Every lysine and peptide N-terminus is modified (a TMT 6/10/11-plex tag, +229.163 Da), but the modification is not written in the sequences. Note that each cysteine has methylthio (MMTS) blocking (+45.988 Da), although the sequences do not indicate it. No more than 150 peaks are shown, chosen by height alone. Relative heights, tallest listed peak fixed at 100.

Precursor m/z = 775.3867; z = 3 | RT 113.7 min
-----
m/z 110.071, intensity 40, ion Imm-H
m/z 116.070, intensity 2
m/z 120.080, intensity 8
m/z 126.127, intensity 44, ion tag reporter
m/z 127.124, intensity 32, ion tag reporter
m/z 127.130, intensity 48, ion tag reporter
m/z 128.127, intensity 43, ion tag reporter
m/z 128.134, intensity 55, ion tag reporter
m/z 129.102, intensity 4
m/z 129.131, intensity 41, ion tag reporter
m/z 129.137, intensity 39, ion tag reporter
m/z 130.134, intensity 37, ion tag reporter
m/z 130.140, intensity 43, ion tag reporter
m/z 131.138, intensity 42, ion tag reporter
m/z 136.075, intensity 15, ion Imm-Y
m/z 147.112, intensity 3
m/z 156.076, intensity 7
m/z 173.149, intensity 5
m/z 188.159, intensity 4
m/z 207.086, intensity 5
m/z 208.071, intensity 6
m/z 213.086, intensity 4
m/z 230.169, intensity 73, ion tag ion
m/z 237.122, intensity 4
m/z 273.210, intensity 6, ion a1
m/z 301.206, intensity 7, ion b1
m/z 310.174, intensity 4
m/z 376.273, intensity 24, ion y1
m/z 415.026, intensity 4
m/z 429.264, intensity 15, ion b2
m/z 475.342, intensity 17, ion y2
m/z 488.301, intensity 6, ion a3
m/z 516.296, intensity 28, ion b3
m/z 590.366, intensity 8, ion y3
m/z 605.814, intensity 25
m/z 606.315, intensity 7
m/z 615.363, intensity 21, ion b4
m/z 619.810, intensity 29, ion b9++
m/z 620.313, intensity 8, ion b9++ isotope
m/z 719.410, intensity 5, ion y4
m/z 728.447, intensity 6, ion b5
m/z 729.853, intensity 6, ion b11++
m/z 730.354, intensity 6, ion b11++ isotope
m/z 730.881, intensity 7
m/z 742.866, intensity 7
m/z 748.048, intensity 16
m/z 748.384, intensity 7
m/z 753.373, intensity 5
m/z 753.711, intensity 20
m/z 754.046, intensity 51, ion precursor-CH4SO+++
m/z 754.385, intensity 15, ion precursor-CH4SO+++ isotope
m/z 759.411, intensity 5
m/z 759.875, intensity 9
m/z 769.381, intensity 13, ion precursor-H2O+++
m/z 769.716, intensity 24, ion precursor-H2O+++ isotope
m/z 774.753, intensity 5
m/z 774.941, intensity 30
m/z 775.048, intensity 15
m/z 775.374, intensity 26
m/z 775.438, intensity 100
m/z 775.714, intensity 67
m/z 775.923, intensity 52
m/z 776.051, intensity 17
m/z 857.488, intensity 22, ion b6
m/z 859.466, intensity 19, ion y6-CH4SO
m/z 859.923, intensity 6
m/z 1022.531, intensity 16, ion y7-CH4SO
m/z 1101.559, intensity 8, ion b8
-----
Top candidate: AQSVLEEDHYGM(ox)EDVK
Match confidence: confident, 99%
Not ruled out: none
Mods: oxidation on M12; Bond coverage: 13 of 15; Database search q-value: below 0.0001; Protein: Lon protease homolog, mitochondrial (Lonp1, Q924S5); Precursor neutral mass: 2323.138 Da; Order taken from the database: E7-D8, Y10-G11

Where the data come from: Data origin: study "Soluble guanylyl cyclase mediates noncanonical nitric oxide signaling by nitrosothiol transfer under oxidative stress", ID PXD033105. Organisms in this study: Mus musculus and Rattus norvegicus. The enzyme used for digestion was trypsin. The peptides were measured on Q Exactive HF.